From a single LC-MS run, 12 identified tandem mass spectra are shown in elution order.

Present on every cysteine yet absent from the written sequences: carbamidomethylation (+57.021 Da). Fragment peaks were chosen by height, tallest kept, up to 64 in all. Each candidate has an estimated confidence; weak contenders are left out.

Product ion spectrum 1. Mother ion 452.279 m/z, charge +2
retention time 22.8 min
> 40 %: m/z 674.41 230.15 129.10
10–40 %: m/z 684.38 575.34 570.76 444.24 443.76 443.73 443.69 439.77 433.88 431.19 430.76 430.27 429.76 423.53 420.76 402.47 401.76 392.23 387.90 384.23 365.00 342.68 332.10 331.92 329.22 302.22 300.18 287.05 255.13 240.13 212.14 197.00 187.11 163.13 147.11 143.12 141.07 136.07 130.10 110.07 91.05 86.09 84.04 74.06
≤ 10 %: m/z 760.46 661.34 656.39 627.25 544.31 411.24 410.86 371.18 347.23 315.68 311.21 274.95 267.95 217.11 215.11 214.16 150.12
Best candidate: TKVDITVK
Match probability: 98%
Mods: none | Elemental formula: C40H74N10O13 | Share of listed intensity explained: 39% | Measured neutral mass: 902.543 Da | Residues whose order the peaks leave open: T6-V7
Peaks accounted for:
ion	m/z
y(1) +K	147.11
y(3) +TV	347.23
y(5) +DI	575.34
y(6) +V	674.41
y(7)(2+) +K	401.76
b(2) +TK	230.15
b(3) +V	329.22
b(4) +D	444.24
y(1)-H2O	129.10
y(6)-H2O	656.39
b(2)-H2O	212.14
b(3)-H2O	311.21
a(1)	74.06
precursor-NH3(2+)	443.76
L/I immonium	86.09

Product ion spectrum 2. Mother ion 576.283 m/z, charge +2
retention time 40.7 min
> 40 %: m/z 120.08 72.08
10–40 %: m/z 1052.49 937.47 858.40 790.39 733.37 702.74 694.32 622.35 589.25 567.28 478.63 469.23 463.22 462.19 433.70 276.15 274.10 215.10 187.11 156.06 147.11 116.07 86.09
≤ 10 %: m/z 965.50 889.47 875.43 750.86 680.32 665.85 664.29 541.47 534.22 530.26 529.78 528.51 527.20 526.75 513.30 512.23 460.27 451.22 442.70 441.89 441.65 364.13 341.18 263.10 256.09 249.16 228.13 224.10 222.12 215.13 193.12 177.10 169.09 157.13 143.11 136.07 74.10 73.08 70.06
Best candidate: VDFGDSAALEK
Match probability: 99%
Mods: none | Elemental formula: C50H78N12O19 | Share of listed intensity explained: 51% | Measured neutral mass: 1150.551 Da | Residues whose order the peaks leave open: S6-A7, A8-L9
Peaks accounted for:
ion	m/z
y(1) +K	147.11
y(2) +E	276.15
y(4) +AL	460.27
y(7) +DSA	733.37
y(8) +G	790.39
y(9) +F	937.47
y(9)(2+)	469.23
y(10) +D	1052.49
y(10)(2+)	526.75
b(2) +VD	215.10
b(5) +FGD	534.22
y(5)-H2O	513.30
b(9)-H2O	858.40
a(2)	187.11
precursor-H2O(2+)	567.28
internal-DSA	274.10
V immonium	72.08
L/I immonium	86.09
F immonium	120.08

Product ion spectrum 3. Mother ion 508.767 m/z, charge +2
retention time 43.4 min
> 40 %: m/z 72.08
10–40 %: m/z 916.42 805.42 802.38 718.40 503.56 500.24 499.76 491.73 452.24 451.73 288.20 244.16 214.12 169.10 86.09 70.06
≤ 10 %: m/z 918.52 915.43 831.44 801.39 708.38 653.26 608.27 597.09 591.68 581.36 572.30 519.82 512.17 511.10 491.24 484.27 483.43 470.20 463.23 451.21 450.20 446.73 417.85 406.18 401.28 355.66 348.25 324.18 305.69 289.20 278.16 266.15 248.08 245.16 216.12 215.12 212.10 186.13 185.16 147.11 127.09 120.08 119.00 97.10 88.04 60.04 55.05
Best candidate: NPSADMLLR
Match probability: 98%
Mods: none | Elemental formula: C42H73N13O14S | Share of listed intensity explained: 24% | Measured neutral mass: 1015.519 Da | Residues whose order the peaks leave open: D5-M6, L8-R9
Peaks accounted for:
ion	m/z
y(2) +LR	288.20
y(3) +L	401.28
y(5)(2+) +DM	324.18
y(6) +A	718.40
y(7) +S	805.42
y(8)(2+) +P	451.73
b(2) +NP	212.10
precursor-H2O(2+)	499.76
precursor-NH3(2+)	500.24
P immonium	70.06
L/I immonium	86.09

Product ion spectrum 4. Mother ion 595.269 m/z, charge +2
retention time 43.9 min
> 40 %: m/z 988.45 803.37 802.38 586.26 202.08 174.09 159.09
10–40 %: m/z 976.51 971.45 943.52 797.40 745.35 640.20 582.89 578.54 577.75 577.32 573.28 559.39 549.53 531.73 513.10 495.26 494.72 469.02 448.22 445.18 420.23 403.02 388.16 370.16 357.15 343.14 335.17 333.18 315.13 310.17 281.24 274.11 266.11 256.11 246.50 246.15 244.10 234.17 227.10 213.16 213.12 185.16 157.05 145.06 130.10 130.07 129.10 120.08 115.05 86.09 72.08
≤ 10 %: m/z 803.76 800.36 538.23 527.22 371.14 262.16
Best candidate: NSWGPEWGEK
Match probability: 90%
Mods: none | Elemental formula: C54H72N14O17 | Share of listed intensity explained: 36% | Measured neutral mass: 1188.523 Da | Residues whose order the peaks leave open: N1-S2, P5-W7, G8-K10
Peaks accounted for:
ion	m/z
y(3) +GEK	333.18
y(6) +PEW	745.35
y(7) +G	802.38
y(8) +W	988.45
y(8)(2+)	494.72
b(2) +NS	202.08
b(3) +W	388.16
b(4) +G	445.18
b(3)-H2O	370.16
b(3)-NH3	371.14
a(2)	174.09
precursor-H2O(2+)	586.26
W immonium	159.09

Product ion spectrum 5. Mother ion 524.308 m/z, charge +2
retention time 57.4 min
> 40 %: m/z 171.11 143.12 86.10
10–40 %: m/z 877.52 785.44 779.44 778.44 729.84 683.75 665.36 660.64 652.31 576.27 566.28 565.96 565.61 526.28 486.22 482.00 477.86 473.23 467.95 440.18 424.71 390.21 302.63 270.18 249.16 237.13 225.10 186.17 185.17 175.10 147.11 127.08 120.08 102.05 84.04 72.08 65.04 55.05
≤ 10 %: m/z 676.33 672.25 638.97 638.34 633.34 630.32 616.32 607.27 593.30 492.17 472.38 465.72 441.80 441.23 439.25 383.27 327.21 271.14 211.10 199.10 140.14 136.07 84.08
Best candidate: AVVINVTGFK
Match probability: 90%
Mods: none | Elemental formula: C49H82N12O13 | Share of listed intensity explained: 38% | Measured neutral mass: 1046.601 Da | Residues whose order the peaks leave open: A1-V2, N5-F9
Peaks accounted for:
ion	m/z
y(1) +K	147.11
y(6)	665.36
y(7) +I	778.44
y(8) +V	877.52
b(2) +AV	171.11
b(3) +V	270.18
b(4) +I	383.27
a(2)	143.12
V immonium	72.08
L/I immonium	86.10
F immonium	120.08

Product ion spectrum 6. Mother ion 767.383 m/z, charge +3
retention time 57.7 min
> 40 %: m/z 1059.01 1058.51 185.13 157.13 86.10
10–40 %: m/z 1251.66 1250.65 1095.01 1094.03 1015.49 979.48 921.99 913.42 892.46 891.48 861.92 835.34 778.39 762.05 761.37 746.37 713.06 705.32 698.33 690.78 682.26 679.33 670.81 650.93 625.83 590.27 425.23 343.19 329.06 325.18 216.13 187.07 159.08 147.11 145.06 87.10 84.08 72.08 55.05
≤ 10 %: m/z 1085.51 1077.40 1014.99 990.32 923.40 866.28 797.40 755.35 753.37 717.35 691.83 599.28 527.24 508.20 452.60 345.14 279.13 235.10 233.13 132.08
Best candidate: IASADDFDSKPYVLVTESGSAK
Match probability: 90%
Mods: none | Elemental formula: C101H158N24O37 | Share of listed intensity explained: 62% | Measured neutral mass: 2299.127 Da | Residues whose order the peaks leave open: D5-D8, S9-K10, P11-V13, E17-K22
Peaks accounted for:
ion	m/z
y(7)	679.33
y(8) +V	778.39
y(9) +L	891.48
y(12) +PYV	1250.65
y(12)(2+)	625.83
y(18)(2+)	979.48
y(19)(2+) +A	1014.99
y(20)(2+) +S	1058.51
y(21)(2+) +A	1094.03
b(2) +IA	185.13
b(4) +SA	343.19
b(8)	835.34
b(13)(2+)	705.32
b(16)(2+) +LVT	861.92
y(21)-NH3(2+)	1085.51
b(4)-H2O	325.18
b(14)-NH3(2+)	753.37
a(2)	157.13
precursor-H2O(3+)	761.37
internal-SG	145.06
internal-AS	159.08
internal-AD	187.07
internal-ASAD	345.14
V immonium	72.08
L/I immonium	86.10
y(19)(2+) 13C	1015.49
y(20)(2+) 13C	1059.01
y(12) 13C	1251.66

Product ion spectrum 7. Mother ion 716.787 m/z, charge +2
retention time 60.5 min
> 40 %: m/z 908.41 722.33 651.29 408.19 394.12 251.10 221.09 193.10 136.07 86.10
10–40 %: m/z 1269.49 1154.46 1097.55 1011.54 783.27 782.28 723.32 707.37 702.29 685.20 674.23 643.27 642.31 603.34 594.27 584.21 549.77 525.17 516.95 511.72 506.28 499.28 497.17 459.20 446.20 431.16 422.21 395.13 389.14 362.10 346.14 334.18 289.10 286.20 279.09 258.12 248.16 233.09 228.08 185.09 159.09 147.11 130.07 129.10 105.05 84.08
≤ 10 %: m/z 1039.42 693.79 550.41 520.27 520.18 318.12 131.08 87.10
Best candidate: YDDMWAGWCTK
Match probability: 99%
Mods: only the fixed ones | Elemental formula: C64H85N15O19S2 | Share of listed intensity explained: 45% | Measured neutral mass: 1431.559 Da | Residues whose order the peaks leave open: none
Peaks accounted for:
ion	m/z
y(1) +K	147.11
y(2) +T	248.16
y(3) +C	408.19
y(4) +W	594.27
y(5) +G	651.29
y(6) +A	722.33
y(7) +W	908.41
y(9) +DM	1154.46
y(10) +D	1269.49
b(3) +YDD	394.12
b(4) +M	525.17
b(6) +WA	782.28
y(1)-H2O	129.10
y(7)-NH3(2+)	446.20
y(8)-NH3(2+)	511.72
a(2)	251.10
Y immonium	136.07
W immonium	159.09

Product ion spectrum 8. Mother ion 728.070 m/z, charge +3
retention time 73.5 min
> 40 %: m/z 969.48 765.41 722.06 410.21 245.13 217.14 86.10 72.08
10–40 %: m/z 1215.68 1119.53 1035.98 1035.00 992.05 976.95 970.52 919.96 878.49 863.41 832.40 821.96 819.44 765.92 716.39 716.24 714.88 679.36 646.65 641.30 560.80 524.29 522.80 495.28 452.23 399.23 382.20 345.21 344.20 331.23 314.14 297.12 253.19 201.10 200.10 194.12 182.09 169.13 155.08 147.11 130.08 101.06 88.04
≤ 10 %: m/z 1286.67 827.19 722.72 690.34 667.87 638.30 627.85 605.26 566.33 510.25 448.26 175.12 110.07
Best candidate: QANILITAASGGVGHYAVQLAK
Match probability: 90%
Mods: none | Elemental formula: C97H160N28O29 | Share of listed intensity explained: 38% | Measured neutral mass: 2181.188 Da | Residues whose order the peaks leave open: Q1-A2, S10-Q19, L20-A21
Peaks accounted for:
ion	m/z
y(1) +K	147.11
y(3) +LA	331.23
y(13)	1286.67
y(14)(2+) +A	679.36
y(15)(2+) +A	714.88
y(16)(2+) +T	765.41
y(17)(2+) +I	821.96
y(18)(2+) +L	878.49
y(20)(2+) +NI	992.05
b(2) +QA	200.10
b(3) +N	314.14
y(1)-NH3	130.08
b(3)-NH3	297.12
b(4)-NH3	410.21
precursor-H2O(3+)	722.06
V immonium	72.08
L/I immonium	86.10
H immonium	110.07

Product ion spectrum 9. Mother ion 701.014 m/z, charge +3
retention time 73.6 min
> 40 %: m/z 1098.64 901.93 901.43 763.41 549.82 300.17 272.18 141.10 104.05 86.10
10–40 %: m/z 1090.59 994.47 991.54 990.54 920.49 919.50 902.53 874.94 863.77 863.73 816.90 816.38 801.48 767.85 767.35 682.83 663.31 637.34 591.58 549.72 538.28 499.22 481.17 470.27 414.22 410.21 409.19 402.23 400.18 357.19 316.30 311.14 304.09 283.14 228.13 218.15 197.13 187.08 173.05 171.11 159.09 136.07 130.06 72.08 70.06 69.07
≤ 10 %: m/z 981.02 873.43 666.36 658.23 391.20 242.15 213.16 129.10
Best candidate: IWGIVGDQWSSFEGHPSAK
Match probability: 90%
Mods: none | Elemental formula: C97H137N25O28 | Share of listed intensity explained: 36% | Measured neutral mass: 2100.020 Da | Residues whose order the peaks leave open: V5-H15, P16-S17, A18-K19
Peaks accounted for:
ion	m/z
y(2) +AK	218.15
y(4) +PS	402.23
y(15)(2+)	816.38
y(17)(2+) +GI	901.43
y(18)(2+) +W	994.47
y(18)(3+)	663.31
b(2) +IW	300.17
b(3) +G	357.19
b(4) +I	470.27
y(1)-H2O	129.10
a(2)	272.18
internal-VGDQ	400.18
P immonium	70.06
V immonium	72.08
L/I immonium	86.10
W immonium	159.09
y(17)(2+) 13C	901.93

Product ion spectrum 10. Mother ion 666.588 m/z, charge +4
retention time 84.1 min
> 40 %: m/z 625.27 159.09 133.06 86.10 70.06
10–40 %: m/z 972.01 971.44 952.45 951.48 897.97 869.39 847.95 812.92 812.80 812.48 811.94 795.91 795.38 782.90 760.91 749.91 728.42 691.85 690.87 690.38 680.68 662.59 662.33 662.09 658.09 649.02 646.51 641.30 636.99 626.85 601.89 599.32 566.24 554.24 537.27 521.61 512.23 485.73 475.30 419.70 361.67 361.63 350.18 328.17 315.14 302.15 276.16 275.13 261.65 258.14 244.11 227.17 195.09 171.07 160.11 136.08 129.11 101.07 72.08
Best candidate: GHDMLAPFTAGWQSTDLHPLVIEK
Match probability: 90%
Mods: none | Elemental formula: C121H183N31O35S | Share of listed intensity explained: 43% | Measured neutral mass: 2662.323 Da | Residues whose order the peaks leave open: G1-H2, D3-L5, G11-W12, Q13-I22, E23-K24
Peaks accounted for:
ion	m/z
y(2) +EK	276.16
y(12)(2+)	690.38
y(14)(2+) +GW	811.94
y(16)(2+) +TA	897.97
b(2) +GH	195.09
b(5) +DML	554.24
b(6) +A	625.27
b(7)(2+) +P	361.67
b(8) +F	869.39
b(9)(2+) +T	485.73
y(2)-H2O	258.14
b(10)-H2O(2+)	512.23
precursor-H2O(4+)	662.09
precursor-NH3(4+)	662.33
P immonium	70.06
V immonium	72.08
L/I immonium	86.10
Q immonium	101.07
W immonium	159.09
precursor-NH3(4+) 13C	662.59

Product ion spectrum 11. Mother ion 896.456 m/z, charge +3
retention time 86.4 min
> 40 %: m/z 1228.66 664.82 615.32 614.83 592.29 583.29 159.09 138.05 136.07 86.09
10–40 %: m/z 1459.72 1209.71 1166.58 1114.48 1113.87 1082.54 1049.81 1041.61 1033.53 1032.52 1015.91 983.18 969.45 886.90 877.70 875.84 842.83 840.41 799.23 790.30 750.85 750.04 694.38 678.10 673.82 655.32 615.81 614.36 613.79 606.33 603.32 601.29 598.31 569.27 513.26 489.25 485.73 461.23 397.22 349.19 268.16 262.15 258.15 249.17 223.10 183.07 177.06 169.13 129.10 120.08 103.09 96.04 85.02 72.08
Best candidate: HLQQEGFEITYLPVGSDGLVDLEK
Match probability: 90%
Mods: none | Elemental formula: C121H187N29O40 | Share of listed intensity explained: 30% | Measured neutral mass: 2686.346 Da | Residues whose order the peaks leave open: H1-F7, P13-V14, G15-K24
Peaks accounted for:
ion	m/z
y(10)	1032.52
y(12) +PV	1228.66
y(12)(2+)	614.83
b(7)	840.41
b(8) +E	969.45
b(9) +I	1082.54
b(10)(2+) +T	592.29
b(11)(2+) +Y	673.82
b(12) +L	1459.72
y(2)-H2O	258.15
y(12)-NH3(2+)	606.33
b(10)-H2O(2+)	583.29
b(11)-H2O(2+)	664.82
F immonium	120.08
Y immonium	136.07

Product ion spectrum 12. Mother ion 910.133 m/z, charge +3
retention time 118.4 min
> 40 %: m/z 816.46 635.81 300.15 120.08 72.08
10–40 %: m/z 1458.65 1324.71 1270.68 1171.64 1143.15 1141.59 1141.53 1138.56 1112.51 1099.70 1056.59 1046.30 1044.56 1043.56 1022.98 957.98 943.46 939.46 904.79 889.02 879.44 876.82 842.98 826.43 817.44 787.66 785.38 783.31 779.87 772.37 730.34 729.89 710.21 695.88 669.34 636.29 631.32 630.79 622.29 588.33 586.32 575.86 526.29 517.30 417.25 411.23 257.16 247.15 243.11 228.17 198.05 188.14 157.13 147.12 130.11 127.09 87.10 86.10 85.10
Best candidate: LADLGCAAGPNTFVAVQNIIDALEQK
Match probability: 90%
Mods: only the fixed ones | Elemental formula: C119H194N32O39S | Share of listed intensity explained: 38% | Measured neutral mass: 2727.377 Da | Residues whose order the peaks leave open: L1-D3, L4-A8, G9-T12, F13-A15, N18-I19, I20-D21, L23-K26
Peaks accounted for:
ion	m/z
y(4)	517.30
y(5) +A	588.33
y(7) +ID	816.46
y(9) +NI	1043.56
y(10) +Q	1171.64
y(10)(2+)	586.32
y(11) +V	1270.68
b(3) +LAD	300.15
b(8)	772.37
b(12)	1141.53
y(2)-H2O	257.16
y(12)-NH3	1324.71
a(2)	157.13
internal-FVAV	417.25
V immonium	72.08
L/I immonium	86.10
F immonium	120.08
y(9) 13C	1044.56

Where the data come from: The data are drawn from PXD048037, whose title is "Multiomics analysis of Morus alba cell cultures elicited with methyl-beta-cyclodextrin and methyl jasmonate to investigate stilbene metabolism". This sample is of Morus alba origin. Recorded for this sample: material: suspension culture cells; extract: total protein, phenol extraction, tryptic digest; time: 72 h. Protein digestion was performed with trypsin. Acquired on 6550 iFunnel Q-TOF LC/MS with CID.